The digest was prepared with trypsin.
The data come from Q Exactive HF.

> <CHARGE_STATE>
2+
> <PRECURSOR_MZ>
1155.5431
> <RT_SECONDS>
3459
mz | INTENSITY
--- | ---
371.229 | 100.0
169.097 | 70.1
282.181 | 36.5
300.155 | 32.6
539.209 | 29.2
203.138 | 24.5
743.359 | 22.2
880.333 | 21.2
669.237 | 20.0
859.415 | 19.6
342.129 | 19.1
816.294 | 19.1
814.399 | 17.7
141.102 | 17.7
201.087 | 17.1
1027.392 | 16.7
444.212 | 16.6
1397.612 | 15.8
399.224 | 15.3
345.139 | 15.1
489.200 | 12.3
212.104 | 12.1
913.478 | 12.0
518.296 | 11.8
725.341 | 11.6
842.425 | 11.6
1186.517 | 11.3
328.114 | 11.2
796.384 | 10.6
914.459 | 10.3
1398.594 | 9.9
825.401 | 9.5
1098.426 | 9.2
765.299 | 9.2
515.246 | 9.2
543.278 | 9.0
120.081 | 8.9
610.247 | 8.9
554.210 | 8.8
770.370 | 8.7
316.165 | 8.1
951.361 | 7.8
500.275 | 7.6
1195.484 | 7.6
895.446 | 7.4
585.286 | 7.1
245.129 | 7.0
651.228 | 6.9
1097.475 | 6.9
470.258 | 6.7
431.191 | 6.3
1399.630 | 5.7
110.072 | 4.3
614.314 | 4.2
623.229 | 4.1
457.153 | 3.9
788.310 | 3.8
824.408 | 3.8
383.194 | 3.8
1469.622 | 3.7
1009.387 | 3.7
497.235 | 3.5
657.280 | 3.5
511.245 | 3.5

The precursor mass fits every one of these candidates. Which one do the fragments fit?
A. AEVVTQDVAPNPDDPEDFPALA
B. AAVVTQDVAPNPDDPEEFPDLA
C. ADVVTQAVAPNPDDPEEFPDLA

A

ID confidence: 99%
What each peak is: 120.08 [F immonium], 201.09 [b2], 203.14 [y2], 282.18 [int PAL], 300.16 [b3], 316.17 [int FPA], 328.11 [int PDD], 342.13 [int DPE], 345.14 [int TQD], 371.23 [y4], 383.19 [int DVAP], 399.22 [b4], 431.19 [int DFPA], 444.21 [int VTQD], 457.15 [int DDPE], 489.20 [int PEDF], 500.28 [b5], 518.30 [y5], 539.21 [int PNPDD], 554.21 [int PDDPE], 669.24 [int PDDPED], 725.34 [b7-H2O], 743.36 [b7], 824.41 [b8-H2O], 825.40 [b8-NH3], 842.43 [b8], 859.42 [y8], 895.45 [b9-H2O], 913.48 [b9], 1186.52 [y11], 1397.61 [y13]